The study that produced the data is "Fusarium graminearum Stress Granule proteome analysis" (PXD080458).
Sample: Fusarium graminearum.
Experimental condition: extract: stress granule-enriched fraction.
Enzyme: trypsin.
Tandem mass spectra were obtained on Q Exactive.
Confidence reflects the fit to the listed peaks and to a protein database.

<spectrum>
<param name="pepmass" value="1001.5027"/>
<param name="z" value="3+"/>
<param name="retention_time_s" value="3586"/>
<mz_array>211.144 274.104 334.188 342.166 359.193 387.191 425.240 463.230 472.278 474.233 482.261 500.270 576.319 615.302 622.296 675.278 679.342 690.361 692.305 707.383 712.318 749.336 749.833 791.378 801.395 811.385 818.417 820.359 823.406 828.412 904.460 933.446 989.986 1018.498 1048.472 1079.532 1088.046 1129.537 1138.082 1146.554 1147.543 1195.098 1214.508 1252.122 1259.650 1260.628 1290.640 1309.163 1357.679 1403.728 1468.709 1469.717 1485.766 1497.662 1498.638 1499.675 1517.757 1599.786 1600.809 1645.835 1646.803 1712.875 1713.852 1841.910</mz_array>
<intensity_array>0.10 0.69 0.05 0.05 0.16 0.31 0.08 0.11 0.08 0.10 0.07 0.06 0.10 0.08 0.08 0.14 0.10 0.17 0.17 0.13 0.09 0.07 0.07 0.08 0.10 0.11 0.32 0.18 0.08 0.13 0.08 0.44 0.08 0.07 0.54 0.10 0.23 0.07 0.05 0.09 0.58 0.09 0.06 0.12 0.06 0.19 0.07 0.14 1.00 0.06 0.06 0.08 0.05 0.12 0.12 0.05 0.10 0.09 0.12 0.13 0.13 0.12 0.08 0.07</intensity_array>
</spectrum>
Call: TGDLLDNVPVHELNQPIVDLQW[Dioxidation]SPDR, 90%
Modified residues: dioxidation on W22 | Formula: C131H204N36O45 | Precursor error: +2.7 ppm | Source protein: Eukaryotic translation initiation factor 3 subunit I (TIF34, A0A2H3FFC3) | Position in protein: 178-203 | Species: Gibberella zeae | Measured neutral mass: 3001.486 Da | Order taken from the database: T1-D3, N7-V8, P9-V10, S23-R26
Peak identities: 211.14: int(PI) | 274.10: b3 | 334.19: int(PVH) | 359.19: a4 | 387.19: b4 | 425.24: int(PIVD) | 463.23: int(PVHE) | 472.28: a5 | 474.23: y4 | 482.26: b5-H2O | 500.27: b5 | 576.32: int(PVHEL) | 615.30: b6 | 622.30: y10-NH3++ | 675.28: y5-NH3 | 679.34: y11++ | 690.36: int(PVHELN) | 692.31: y5 | 712.32: b7-NH3 | 791.38: y13-H2O++ | 811.39: b8-NH3 | 820.36: y6 | 823.41: b15++ | 828.41: b8 | 933.45: y7 | 989.99: y16++ | 1048.47: y8 | 1079.53: y18-NH3++ | 1088.05: y18++ | 1129.54: y9-H2O | 1147.54: y9 | 1252.12: y21++ | 1260.63: y10 | 1290.64: b12 | 1357.68: y11 | 1403.73: b13 | 1468.71: y12-NH3 | 1469.72: y12-NH3 M+1 | 1517.76: b14 | 1599.79: y13 | 1645.84: b15 | 1712.88: y14 | 1841.91: y15